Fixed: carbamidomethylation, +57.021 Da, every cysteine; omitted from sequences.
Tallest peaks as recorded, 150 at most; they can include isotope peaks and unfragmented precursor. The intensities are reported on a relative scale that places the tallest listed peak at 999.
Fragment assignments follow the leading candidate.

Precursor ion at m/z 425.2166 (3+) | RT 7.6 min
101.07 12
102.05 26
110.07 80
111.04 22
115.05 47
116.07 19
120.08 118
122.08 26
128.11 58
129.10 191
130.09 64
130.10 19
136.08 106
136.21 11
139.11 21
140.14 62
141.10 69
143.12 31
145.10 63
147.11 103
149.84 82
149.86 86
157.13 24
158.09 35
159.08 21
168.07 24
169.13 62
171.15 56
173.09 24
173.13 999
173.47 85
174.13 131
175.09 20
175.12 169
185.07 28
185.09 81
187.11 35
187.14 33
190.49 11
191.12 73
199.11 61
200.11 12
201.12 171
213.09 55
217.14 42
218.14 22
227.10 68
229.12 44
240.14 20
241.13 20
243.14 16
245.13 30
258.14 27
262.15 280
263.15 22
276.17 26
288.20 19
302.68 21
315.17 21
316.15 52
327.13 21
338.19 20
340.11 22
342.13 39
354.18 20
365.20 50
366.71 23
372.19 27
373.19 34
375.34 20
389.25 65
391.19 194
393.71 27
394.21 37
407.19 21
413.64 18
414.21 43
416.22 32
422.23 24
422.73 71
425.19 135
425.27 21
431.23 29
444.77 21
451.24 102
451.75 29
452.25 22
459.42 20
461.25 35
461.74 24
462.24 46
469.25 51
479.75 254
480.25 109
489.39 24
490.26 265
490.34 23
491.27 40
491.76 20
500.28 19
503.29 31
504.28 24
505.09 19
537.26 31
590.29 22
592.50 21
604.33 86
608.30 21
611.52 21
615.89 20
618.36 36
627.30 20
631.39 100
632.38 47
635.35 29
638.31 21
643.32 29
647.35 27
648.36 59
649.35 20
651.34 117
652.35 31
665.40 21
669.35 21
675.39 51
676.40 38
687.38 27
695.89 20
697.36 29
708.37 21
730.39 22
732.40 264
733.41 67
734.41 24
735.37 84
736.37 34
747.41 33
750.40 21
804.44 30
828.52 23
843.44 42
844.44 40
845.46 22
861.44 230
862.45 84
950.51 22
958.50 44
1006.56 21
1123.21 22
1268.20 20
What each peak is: 175.12 = y1 +R, 262.15 = y2 +S, 391.19 = y3 +E, 490.26 = y4 +V, 732.40 = y5 +K[GG], 366.71 = y5(2+), 861.44 = y6 +E, 958.50 = y7 +P, 479.75 = y7(2+), 537.26 = y8(2+) +D, 201.12 = b2 +SI, 316.15 = b3 +D, 158.09 = y1-NH3, 245.13 = y2-NH3, 373.19 = y3-H2O, 843.44 = y6-H2O, 173.13 = a2, 185.09 = int. DP-CO, 199.11 = int. PE-CO, 213.09 = int. DP, 227.10 = int. PE, 229.12 = int. ID, 342.13 = int. DPE, 372.19 = int. EK[GG], 102.05 = Imm-E, 174.13 = a2 isotope, 263.15 = y2 isotope, 480.25 = y7(2+) isotope, 491.27 = y4 isotope, 733.41 = y5 isotope, 734.41 = y5 2nd isotope, 844.44 = y6-H2O isotope
Top candidate: SIDPEK[GG]VESR - very high, 99%
Modified residues: a diglycine remnant of ubiquitin on K6 | Elemental formula: C52H88N16O21 | Calculated mass: 1272.6310 Da | Mass error: -2.4 ppm | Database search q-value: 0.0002 | Protein match: Endogenous murine leukemia virus (Q61533) | Position in protein: 192-201

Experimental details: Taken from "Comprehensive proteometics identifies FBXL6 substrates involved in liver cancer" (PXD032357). The sample comes from Mus musculus. Recorded for this sample: material: liver tissue; health: hepatocellular carcinoma. The sample was digested using trypsin. Fragment spectra were generated by HCD and measured on Orbitrap Fusion.